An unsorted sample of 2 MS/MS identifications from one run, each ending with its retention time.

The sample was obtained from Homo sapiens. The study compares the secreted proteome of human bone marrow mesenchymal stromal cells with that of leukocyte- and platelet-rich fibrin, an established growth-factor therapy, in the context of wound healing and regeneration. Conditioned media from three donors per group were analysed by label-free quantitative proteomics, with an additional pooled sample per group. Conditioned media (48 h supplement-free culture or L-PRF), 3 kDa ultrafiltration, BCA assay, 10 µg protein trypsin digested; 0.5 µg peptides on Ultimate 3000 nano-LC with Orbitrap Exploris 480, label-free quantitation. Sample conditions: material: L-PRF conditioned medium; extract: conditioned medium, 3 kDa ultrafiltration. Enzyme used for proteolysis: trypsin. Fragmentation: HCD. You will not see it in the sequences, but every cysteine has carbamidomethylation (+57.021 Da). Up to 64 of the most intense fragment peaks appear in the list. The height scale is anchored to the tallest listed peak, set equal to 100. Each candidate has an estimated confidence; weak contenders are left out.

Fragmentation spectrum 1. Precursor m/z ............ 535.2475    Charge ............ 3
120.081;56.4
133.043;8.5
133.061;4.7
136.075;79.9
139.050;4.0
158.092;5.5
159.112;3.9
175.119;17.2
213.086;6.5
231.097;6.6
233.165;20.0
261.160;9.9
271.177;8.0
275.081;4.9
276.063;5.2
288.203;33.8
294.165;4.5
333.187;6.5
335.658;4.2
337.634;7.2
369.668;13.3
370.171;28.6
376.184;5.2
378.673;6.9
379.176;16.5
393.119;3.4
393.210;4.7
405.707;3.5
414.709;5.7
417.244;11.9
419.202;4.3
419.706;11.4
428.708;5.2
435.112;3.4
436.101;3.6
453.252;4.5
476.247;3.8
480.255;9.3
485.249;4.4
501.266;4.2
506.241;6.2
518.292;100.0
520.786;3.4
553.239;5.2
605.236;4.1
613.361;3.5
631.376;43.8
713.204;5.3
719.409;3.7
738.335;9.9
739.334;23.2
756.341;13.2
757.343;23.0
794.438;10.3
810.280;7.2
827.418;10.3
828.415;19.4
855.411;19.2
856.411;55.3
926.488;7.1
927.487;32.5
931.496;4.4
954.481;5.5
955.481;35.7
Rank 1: FLDCCNYITELR
Chance of being right: 99%
Peaks accounted for:
- 120.081: Imm-F
- 133.043: Imm-C(cam)
- 136.075: Imm-Y
- 158.092: y1-NH3
- 175.119: y1
- 213.086: int(TE-H2O)
- 231.097: int(TE)
- 233.165: a2
- 261.160: b2
- 271.177: y2-NH3
- 275.081: int(CN)
- 276.063: int(DC)
- 288.203: y2
- 376.184: b3
- 417.244: y3
- 435.112: int(CCN)
- 501.266: y4-NH3
- 518.292: y4
- 613.361: y5-H2O
- 631.376: y5
- 794.438: y6
Recorded at 97.6 min

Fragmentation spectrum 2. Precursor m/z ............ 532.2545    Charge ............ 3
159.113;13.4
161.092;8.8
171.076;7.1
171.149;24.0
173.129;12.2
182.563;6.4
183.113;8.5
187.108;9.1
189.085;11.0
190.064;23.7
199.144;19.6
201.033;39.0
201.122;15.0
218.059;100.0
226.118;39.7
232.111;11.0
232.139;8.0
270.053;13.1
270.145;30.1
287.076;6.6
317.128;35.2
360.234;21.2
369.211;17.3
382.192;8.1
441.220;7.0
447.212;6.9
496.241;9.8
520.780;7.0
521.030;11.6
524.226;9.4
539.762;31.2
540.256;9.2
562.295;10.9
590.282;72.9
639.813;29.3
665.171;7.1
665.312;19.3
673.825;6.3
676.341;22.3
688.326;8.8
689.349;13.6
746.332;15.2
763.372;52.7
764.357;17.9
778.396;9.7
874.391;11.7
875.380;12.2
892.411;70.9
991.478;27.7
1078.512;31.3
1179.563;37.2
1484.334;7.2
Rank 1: GCVVTSVESNSN[Deamidated]GRK
Chance of being right: 98%
Peaks accounted for:
- 159.113: int(SV-CO)
- 161.092: int(TS-CO)
- 171.076: int(TS-H2O)
- 171.149: int(VV-CO)
- 173.129: int(VT-CO)
- 183.113: int(VT-H2O)
- 187.108: int(SV)
- 189.085: int(TS)
- 190.064: a2
- 199.144: int(VV)
- 201.122: int(VT)
- 218.059: b2
- 317.128: b3
- 360.234: y3
- 382.192: y7++
- 496.241: y9++
- 539.762: y10++
- 562.295: y5
- 590.282: y11++
- 639.813: y12++
- 676.341: y6
- 689.349: y13++
- 746.332: y7-NH3
- 763.372: y7
- 874.391: y8-H2O
- 875.380: y8-NH3
- 892.411: y8
- 991.478: y9
- 1078.512: y10
- 1179.563: y11
Recorded at 23.8 min